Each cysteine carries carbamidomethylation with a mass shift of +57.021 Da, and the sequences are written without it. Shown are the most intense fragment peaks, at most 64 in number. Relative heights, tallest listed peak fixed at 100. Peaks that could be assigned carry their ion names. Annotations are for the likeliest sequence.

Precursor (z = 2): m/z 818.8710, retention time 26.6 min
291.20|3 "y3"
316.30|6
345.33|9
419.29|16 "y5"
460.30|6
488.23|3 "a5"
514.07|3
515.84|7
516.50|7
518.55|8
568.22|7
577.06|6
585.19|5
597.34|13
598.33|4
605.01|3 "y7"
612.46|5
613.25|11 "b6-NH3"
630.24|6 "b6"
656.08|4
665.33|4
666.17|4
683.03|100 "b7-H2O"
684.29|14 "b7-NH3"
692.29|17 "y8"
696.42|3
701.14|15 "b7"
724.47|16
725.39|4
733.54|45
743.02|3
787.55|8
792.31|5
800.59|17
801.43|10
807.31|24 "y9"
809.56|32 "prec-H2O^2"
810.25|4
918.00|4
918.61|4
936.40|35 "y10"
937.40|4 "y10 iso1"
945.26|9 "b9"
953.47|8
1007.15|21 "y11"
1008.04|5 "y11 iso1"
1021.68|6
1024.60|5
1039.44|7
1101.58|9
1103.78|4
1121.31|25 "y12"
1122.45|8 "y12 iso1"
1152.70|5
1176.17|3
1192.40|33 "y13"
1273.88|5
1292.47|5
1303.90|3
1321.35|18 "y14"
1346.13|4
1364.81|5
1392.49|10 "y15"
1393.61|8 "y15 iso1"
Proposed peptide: PFAEANAEDSSVGAGSK, 90%

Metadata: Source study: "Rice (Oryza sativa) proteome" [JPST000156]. Sample origin: Oryza sativa. The sample: material: undifferentiated cultured cells; extract: tryptic digest; fraction: SCX flow-through. The proteins had been digested by trypsin. MS/MS on LTQ Orbitrap, fragmentation by CID. Expect fragment mass errors of up to 0.5 m/z.